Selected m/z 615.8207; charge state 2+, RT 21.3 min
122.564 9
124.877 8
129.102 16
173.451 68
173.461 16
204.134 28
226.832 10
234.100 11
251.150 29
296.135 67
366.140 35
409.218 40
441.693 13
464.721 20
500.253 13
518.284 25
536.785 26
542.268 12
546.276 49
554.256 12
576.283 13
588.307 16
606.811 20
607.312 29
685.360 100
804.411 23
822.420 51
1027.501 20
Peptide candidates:
  GTHIHPGNNVGK (very strong)
PTMs: none
Chemical formula: C52H83N19O16
Backbone bonds with an ion: 7 of 11
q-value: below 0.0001
Source protein: Large ribosomal subunit protein bL27 (rpmA, A0A3E2VHM0)
Organism: Enterocloster citroniae
Peaks accounted for: 685.360 = y7; 296.135 = b3; 822.420 = y8; 546.276 = b5; 409.218 = b4; 607.312 = prec-H2O++ iso1; 251.150 = internal-HI; 204.134 = y2; 536.785 = y10++; 518.284 = a5; 464.721 = b9++; 1027.501 = b10; 606.811 = prec-H2O++; 129.102 = y1-H2O; 588.307 = y6

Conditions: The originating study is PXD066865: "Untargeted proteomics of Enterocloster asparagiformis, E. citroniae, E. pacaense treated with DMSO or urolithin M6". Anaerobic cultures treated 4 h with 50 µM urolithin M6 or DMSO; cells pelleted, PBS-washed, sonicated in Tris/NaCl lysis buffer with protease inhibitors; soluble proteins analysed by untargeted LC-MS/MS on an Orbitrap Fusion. The sample: material: cell lysate; treatment: vehicle (DMSO); time: 4 h. Peptides were produced with trypsin as the protease. The spectra were recorded on Orbitrap Fusion.